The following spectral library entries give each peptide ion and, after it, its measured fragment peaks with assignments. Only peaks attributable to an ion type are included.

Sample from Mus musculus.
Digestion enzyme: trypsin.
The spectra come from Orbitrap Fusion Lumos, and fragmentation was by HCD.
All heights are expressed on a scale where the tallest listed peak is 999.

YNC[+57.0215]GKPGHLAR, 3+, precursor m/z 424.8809
133.04	39	C(cam) immonium
136.07	887	Y immonium
158.09	20	y1-NH3
175.12	118	y1
186.12	93	internal GK
218.06	29	internal C[+57.0215]G
246.16	57	y2
247.09	16	internal NC[+57.0215]-CO
248.65	74	y4 2+
250.12	19	a2
251.15	14	internal HL
261.09	39	b2-NH3
275.08	68	internal NC[+57.0215]
277.16	23	y5 2+
278.11	51	b2
292.14	49	internal PGH
325.69	156	y6 2+
332.10	34	internal NC[+57.0215]G
332.51	13	y9 3+
346.15	32	internal C[+57.0215]GK
359.24	102	y3
389.74	29	y7 2+
405.22	34	internal PGHL
418.25	33	y8 2+
476.26	34	internal PGHLA
489.75	17	y9-NH3 2+
496.30	57	y4
498.26	103	y9 2+
546.77	57	y10-NH3 2+
553.32	100	y5
555.29	37	y10 2+
633.35	38	y6-NH3
650.37	999	y6
778.47	23	y7
835.49	83	y8
Confidence: secure

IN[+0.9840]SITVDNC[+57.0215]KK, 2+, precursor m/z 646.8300
129.10	337	y1-H2O
147.11	188	y1
229.12	168	b2
298.14	436	b3-H2O
316.15	302	b3
489.26	121	y8 2+
549.29	332	y4
590.29	517	y10 2+
664.31	258	y5
763.38	379	y6
864.43	999	y7
1064.56	196	y9
1179.58	290	y10
Confidence: secure

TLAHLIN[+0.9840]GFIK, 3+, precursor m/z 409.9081
120.08	401	F immonium
129.10	183	y1-H2O
130.09	207	y1-NH3
147.11	275	y1
187.14	999	a2
215.14	57	b2
242.19	45	y2-H2O
260.20	160	y2
320.12	270	internal N[+0.9840]GF
322.19	478	internal LAH
395.24	58	a4
407.27	134	y3
423.23	157	b4
433.21	115	internal IN[+0.9840]GF
435.27	87	internal LAHL
464.29	216	y4
471.78	82	y8 2+
518.30	88	b5-H2O
536.32	64	b5
579.31	368	y5
692.40	292	y6
805.48	291	y7
Confidence: secure

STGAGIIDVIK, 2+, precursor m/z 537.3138
129.07	59	internal GA
129.10	229	y1-H2O
130.09	75	y1-NH3
147.11	201	y1
159.08	71	internal TG
161.09	599	a2
171.08	224	b2-H2O
189.09	428	b2
228.10	466	b3-H2O
246.11	238	b3
260.20	146	y2
289.15	104	a4
299.17	90	internal GAGI
317.14	75	b4
328.19	92	internal IDV
359.26	156	y3
441.27	55	internal IIDV
474.29	205	y4
487.25	72	b6
528.30	107	precursor-H2O 2+
587.38	429	y5
700.46	115	y6
757.48	779	y7
828.52	225	y8
885.54	999	y9
Confidence: secure

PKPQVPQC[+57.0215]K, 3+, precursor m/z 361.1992
129.10	482	y1-H2O
130.09	78	y1-NH3
133.04	54	C(cam) immonium
147.11	136	y1
209.13	47	b2-NH3
217.62	41	b4-NH3 2+
226.15	263	b2
258.12	47	y4-NH3 2+
266.63	240	y4 2+
289.13	142	y2-H2O
290.12	92	y2-NH3
307.14	999	y2
325.19	117	internal PQV
386.15	261	internal PQC[+57.0215]
417.19	302	y3-H2O
418.18	421	y3-NH3
434.24	43	b4-NH3
435.20	130	y3
451.27	65	b4
453.28	48	internal KPQV
514.25	46	y4-H2O
532.25	936	y4
Confidence: secure

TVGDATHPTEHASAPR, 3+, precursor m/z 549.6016
173.13	999	a2
175.12	53	y1
201.12	249	b2
272.17	45	y2
430.24	42	y4
483.24	106	y9 2+
501.27	98	y5
542.77	56	y10-H2O 2+
551.77	120	y10 2+
628.81	40	y12-H2O 2+
637.81	118	y12 2+
638.33	161	y6
695.33	56	y13 2+
714.83	57	y14-H2O 2+
715.33	83	y14-NH3 2+
723.84	472	y14 2+
724.34	529	y14 2+ isotope
947.47	43	y9-H2O
965.48	559	y9
Confidence: secure